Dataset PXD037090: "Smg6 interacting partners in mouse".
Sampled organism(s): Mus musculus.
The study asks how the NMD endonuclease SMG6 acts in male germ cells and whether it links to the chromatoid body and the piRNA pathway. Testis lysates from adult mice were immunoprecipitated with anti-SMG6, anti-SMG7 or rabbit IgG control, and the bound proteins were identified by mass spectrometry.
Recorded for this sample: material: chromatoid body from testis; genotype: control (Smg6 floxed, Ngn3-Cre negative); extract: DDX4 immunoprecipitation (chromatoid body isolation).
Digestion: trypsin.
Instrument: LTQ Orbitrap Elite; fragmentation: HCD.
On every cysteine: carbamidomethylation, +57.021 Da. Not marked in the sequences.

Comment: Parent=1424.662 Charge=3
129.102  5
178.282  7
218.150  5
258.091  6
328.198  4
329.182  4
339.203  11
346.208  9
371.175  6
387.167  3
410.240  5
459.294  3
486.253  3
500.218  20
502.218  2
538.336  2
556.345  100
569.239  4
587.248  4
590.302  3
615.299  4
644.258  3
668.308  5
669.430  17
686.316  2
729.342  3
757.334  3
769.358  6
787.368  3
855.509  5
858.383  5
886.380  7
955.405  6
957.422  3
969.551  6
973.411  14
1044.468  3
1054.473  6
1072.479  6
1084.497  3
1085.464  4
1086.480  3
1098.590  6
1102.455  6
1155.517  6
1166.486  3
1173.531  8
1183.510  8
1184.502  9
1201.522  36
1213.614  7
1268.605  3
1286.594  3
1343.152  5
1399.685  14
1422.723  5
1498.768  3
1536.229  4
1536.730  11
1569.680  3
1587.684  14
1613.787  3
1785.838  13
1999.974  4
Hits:
- DLKEENEDEVPTGMPCLESVTIGDDVWDENWLPLQAK (confidence 99%)
Modifications: only the fixed ones | Calculated mass: 4270.9562 Da | Matched intensity: 79% | Backbone bonds with an ion: 21 of 36 | Protein match: Tudor domain-containing protein 5 (Tdrd5, Q5VCS6)
Peak annotations: 218.150 [y2] | 346.208 [y3] | 459.294 [y4] | 556.345 [y5] | 669.430 [y6] | 855.509 [y7] | 969.551 [y8] | 1098.590 [y9] | 1213.614 [y10] | 1498.768 [y12] | 1613.787 [y13] | 1785.838 [y15] | 1999.974 [y17] | 1343.152 [y23 2+] | 1536.229 [y27 2+] | 486.253 [b4] | 615.299 [b5] | 729.342 [b6] | 858.383 [b7] | 973.411 [b8] | 1102.455 [b9] | 1201.522 [b10] | 1587.684 [b14] | 129.102 [y1-H2O] | 328.198 [y3-H2O] | 329.182 [y3-NH3] | 339.203 [b3-H2O] | 955.405 [b8-H2O] | 1183.510 [b10-H2O] | 1184.502 [b10-NH3] | 1569.680 [b14-H2O] | 1173.531 [a10] | 258.091 [int PC] | 371.175 [int PCL] | 387.167 [int PTGM] | 410.240 [int PLQA] | 500.218 [int PCLE] | 502.218 [int MPCL] | 587.248 [int PCLES] | 686.316 [int PCLESV] | 1536.730 [y27 2+ isotope]